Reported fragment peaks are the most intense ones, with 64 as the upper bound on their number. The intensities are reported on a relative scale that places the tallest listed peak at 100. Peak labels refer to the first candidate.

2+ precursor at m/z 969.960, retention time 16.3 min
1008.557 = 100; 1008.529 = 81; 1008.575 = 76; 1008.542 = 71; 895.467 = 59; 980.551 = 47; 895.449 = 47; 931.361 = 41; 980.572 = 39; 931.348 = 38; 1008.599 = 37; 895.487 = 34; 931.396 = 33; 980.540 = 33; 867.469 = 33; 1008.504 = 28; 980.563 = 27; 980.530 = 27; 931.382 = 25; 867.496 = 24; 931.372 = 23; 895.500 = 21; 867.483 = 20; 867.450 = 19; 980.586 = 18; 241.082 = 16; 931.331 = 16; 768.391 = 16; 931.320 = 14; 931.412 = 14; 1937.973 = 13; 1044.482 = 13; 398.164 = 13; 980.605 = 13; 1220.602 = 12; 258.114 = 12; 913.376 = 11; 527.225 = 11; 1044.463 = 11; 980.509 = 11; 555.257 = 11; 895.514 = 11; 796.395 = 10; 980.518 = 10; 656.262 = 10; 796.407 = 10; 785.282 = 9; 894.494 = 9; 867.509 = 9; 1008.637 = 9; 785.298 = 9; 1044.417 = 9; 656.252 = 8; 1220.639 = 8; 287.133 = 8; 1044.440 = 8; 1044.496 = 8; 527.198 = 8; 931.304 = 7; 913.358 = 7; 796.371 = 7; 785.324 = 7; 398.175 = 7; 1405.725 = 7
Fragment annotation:
  1008.542 b9+
  895.467 b8+
  980.551 a9+
  931.361 y8+
  867.469 a8+
  768.391 a7+
  258.114 y2-H2O+
  555.257 b5+
  796.395 b7+
  1220.639 b11+
  1044.440 y9+
  913.358 y8-H2O+
  1405.725 b13+
Peptide call: GPERDQLVIPDGQEEEQ
Match probability: 90%
Runners-up: none close
Mods: none
Formula: C80H127N23O33
Monoisotopic mass: 1937.8967 Da
Matched intensity: 24%
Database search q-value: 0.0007
Source protein: Golgi membrane protein 1 (GOLM1, Q8NBJ4)
Residues: 317-333
Organism: Homo sapiens
Neutral mass: 1937.905 Da
Residues whose order the peaks leave open: G1-D5, Q6-L7, P10-D11, G12-Q13, E14-Q17

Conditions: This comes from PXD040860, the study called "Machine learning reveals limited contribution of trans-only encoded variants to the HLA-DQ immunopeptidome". The biological source of the sample is Homo sapiens. Sample conditions: run type: fraction series; strain: IHW09031; material: HLA-homozygous B lymphoblastoid cells; medium: RPMI with 15% fetal bovine serum and sodium pyruvate; extract: HLA-DQ-bound peptides (SPVL3 antibody affinity eluate); fraction: RP-HPLC fraction 19. The samples were not digested with a protease. The mass spectrometer was TripleTOF 5600.